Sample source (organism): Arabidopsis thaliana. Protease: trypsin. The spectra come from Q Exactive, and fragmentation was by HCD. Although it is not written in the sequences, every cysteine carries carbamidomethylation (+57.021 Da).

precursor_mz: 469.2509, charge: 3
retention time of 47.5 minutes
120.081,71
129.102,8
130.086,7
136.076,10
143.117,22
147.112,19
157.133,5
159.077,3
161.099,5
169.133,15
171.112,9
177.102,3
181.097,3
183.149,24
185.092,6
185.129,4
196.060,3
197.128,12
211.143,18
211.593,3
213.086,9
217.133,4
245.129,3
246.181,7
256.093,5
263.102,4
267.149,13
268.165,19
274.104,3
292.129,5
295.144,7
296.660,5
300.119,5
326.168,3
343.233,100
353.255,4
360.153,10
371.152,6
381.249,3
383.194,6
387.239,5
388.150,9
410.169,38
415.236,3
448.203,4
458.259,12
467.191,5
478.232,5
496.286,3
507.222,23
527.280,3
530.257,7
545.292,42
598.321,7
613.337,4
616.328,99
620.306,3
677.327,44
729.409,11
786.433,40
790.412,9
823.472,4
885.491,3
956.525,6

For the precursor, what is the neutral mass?
With 1.00728 as the proton mass, (m/z − 1.00728) × 3 = 1404.731 Da.

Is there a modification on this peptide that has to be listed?
No modification to report.

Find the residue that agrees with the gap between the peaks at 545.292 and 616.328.
Peak-to-peak difference 71.036; matches alanine (A), residue mass 71.037.

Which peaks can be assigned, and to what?
- y3, 343.23
- y6, 616.33
- F immonium, 120.08
- b6, 677.33
- y5, 545.29
- y8, 786.43
- b3, 410.17
- internal PL-28, 183.15
- b4, 507.22
- internal LG-28, 143.12
- y1, 147.11
- internal PLG, 268.17
- internal PL, 211.14
- internal PV-28, 169.13
- a2, 267.15
- internal PV, 197.13
- y4, 458.26
- y7, 729.41
- internal FDP, 360.15
- b7, 790.41
- internal DP, 213.09
- internal LG, 171.11
- y1-18, 129.10
- y6-18, 598.32
- b2, 295.14
- y1-17, 130.09
- y2, 246.18
- internal ASDP, 371.15
- internal DPLG, 383.19
- internal DP-28, 185.09
- internal LA-28, 157.13
- internal SDP, 300.12
- internal ASD-18, 256.09
- internal LA, 185.13
- internal FD, 263.10
- internal PLGL, 381.25
- internal ASD, 274.10
- b5, 620.31
- y5-18, 527.28
- internal DPL, 326.17
- internal AS, 159.08

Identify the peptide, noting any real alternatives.
FFDPLGLASDPVK
Confidence: very strong, 99%